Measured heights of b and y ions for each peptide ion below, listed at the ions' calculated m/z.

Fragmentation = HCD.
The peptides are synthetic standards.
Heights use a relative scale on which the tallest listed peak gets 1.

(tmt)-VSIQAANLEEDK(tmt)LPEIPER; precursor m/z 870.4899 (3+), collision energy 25
175.12|0.236 y1
329.24|0.194 b1
401.21|0.181 y3
416.27|0.056 b2
514.30|0.458 y4
529.35|0.069 b3
605.87|1.000 y8 2+
657.41|0.069 b4
663.38|0.167 y9 2+
727.91|0.153 y10 2+
740.39|0.306 y6
792.43|0.056 y11 2+
799.49|0.042 b6
848.97|0.069 y12 2+
853.48|0.139 y7
913.53|0.083 b7
935.54|0.528 b13 2+
977.03|0.097 y15 2+
1041.06|0.139 y16 2+
1048.59|0.556 b15 2+
1105.13|0.361 b16 2+
1141.12|0.319 y18 2+
1218.18|0.264 b18 2+
1284.70|0.083 b10
1399.73|0.306 b11

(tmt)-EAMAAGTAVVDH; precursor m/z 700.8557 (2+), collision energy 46
156.08|1.000 y1
271.10|0.310 y2
359.21|0.390 b1
370.17|0.040 y3
430.25|0.510 b2
561.29|0.580 b3
632.33|0.640 b4
703.36|0.250 b5
760.39|0.290 b6
861.43|0.160 b7
932.47|0.050 b8

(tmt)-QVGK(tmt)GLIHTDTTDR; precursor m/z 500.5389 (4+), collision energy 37
175.12|0.310 y1
290.15|0.020 y2
358.23|0.070 b1
391.19|0.040 y3
423.19|0.100 y7 2+
431.28|0.050 b8 3+
436.29|0.060 b4 2+
457.30|0.040 b2
464.80|0.400 b5 2+
464.96|0.050 b9 3+
492.24|0.270 y4
495.95|0.010 y11 3+
503.30|0.070 b10 3+
514.32|0.010 b3
521.34|1.000 b6 2+
547.98|0.010 y13 3+
577.89|0.770 b7 2+
607.27|0.240 y5
609.01|0.090 b13 3+
646.42|0.030 b8 2+
708.32|0.460 y6
754.45|0.010 b10 2+
771.93|0.010 y12 2+
821.46|0.010 y13 2+
845.37|0.120 y7
958.46|0.020 y8
1041.68|0.010 b6

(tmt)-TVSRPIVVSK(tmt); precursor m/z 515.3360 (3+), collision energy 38
232.16|0.030 y2 2+
331.22|0.160 b1
337.21|0.800 b4 2+
376.28|0.780 y1
385.74|0.040 b5 2+
430.29|0.350 b2
436.29|0.050 y6 2+
442.28|0.090 b6 2+
463.31|1.000 y2
491.82|0.140 b7 2+
517.32|0.190 b3
541.35|0.110 b8 2+
557.86|0.080 y8 2+
562.38|0.930 y3
584.87|0.130 b9 2+
607.40|0.170 y9 2+
661.44|0.570 y4
673.42|0.090 b4
774.53|0.060 y5
871.58|0.440 y6

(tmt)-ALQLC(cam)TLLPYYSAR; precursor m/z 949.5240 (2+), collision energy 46
175.12|0.400 y1
246.16|0.090 y2
301.21|1.000 b1
333.19|0.060 y3
414.29|0.670 b2
496.25|0.060 y4
542.35|0.690 b3
655.43|0.230 b4
659.31|0.020 y5
756.37|0.130 y6
815.46|0.170 b5
869.45|0.030 y7
916.51|0.120 b6
982.54|0.020 y8
1029.60|0.030 b7
1083.58|0.020 y9
1243.61|0.010 y10
1356.70|0.010 y11

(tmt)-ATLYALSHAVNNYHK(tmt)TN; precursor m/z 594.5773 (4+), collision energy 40
133.06|0.120 y1
301.21|0.160 b1
364.72|0.080 y4 2+
402.26|0.380 b2
446.25|0.060 y5 2+
476.25|0.040 y10 3+
503.27|0.050 y6 2+
515.34|1.000 b3
543.81|0.200 b8 2+
560.29|0.080 y7 2+
579.33|0.290 b9 2+
591.37|0.430 y3
609.83|0.070 y8 2+
628.86|0.090 b10 2+
645.34|0.110 y9 2+
678.40|0.970 b4
685.89|0.090 b11 2+
713.87|0.060 y10 2+
728.43|0.290 y4
742.91|0.140 b12 2+
748.42|0.040 b16 3+
749.44|0.790 b5
757.39|0.060 y11 2+
862.52|0.210 b6
891.49|0.050 y5
949.56|0.190 b7
1005.53|0.040 y6
1119.57|0.070 y7

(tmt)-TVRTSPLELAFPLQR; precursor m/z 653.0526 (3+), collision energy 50
175.12|0.720 y1
257.16|0.050 y4 2+
293.70|0.120 b3 2+
303.18|0.130 y2
331.22|0.320 b1
344.22|0.020 b4 2+
387.74|0.070 b5 2+
416.26|0.100 y3
430.29|0.270 b2
436.26|0.050 b6 2+
492.81|0.200 b7 2+
513.31|0.390 y4
557.33|1.000 b8 2+
586.39|0.040 b3
613.87|0.270 b9 2+
649.39|0.130 b10 2+
660.38|0.140 y5
687.44|0.020 b4
731.42|0.190 y6
774.47|0.030 b5
844.50|0.140 y7
871.52|0.020 b6
973.55|0.080 y8
984.60|0.050 b7
1086.63|0.100 y9
1113.65|0.250 b8
1183.68|0.060 y10
1226.73|0.040 b9
1297.77|0.020 b10
1371.76|0.020 y12

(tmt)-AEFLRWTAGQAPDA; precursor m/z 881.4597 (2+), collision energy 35
205.08|0.080 y2
301.21|0.150 b1
302.13|1.000 y3
373.17|0.170 y4
430.25|0.250 b2
567.32|0.040 b7 2+
577.32|0.130 b3
602.84|0.040 b8 2+
631.35|0.100 b9 2+
690.40|0.110 b4
695.38|0.790 b10 2+
730.90|0.350 b11 2+
779.42|0.050 b12 2+
836.94|0.420 b13 2+
1072.52|0.040 y10
1185.60|0.040 y11
1204.67|0.040 b8
1261.69|0.050 b9
1332.67|0.050 y12
1389.75|0.070 b10
1460.78|0.050 b11

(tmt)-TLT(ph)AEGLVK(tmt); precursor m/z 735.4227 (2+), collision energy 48
331.22|1.000 b1
376.28|0.750 y1
444.30|0.320 b2
475.34|0.270 y2
588.43|0.050 y3
645.45|0.170 y4
774.49|0.050 y5
845.53|0.060 y6